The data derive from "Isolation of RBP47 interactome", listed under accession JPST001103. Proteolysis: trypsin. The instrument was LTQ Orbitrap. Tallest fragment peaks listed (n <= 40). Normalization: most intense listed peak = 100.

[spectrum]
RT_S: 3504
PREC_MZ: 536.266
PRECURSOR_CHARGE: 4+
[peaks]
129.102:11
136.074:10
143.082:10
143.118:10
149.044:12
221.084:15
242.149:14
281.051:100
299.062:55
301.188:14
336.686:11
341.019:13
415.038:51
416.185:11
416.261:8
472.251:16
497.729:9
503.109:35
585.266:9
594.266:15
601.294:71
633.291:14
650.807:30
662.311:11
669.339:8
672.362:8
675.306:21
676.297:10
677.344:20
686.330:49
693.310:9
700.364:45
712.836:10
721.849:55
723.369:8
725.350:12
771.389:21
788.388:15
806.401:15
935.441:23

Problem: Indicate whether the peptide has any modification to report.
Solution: Nope.

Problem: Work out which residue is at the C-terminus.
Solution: Residue: arginine (R).

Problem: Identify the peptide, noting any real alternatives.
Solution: {"SRVEEVAALDHEESSSLQR": "99%"}

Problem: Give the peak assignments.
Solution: [(416.261, "y3"), (806.401, "y7"), (935.441, "y8"), (594.266, "y10++"), (650.807, "y11++"), (686.330, "y12++"), (721.849, "y13++"), (472.251, "b4"), (601.294, "b5"), (700.364, "b6"), (771.389, "b7"), (788.388, "y7-H2O"), (585.266, "y10-H2O++"), (712.836, "y13-H2O++"), (672.362, "a6"), (143.082, "int(AA)"), (242.149, "int(LQ)")]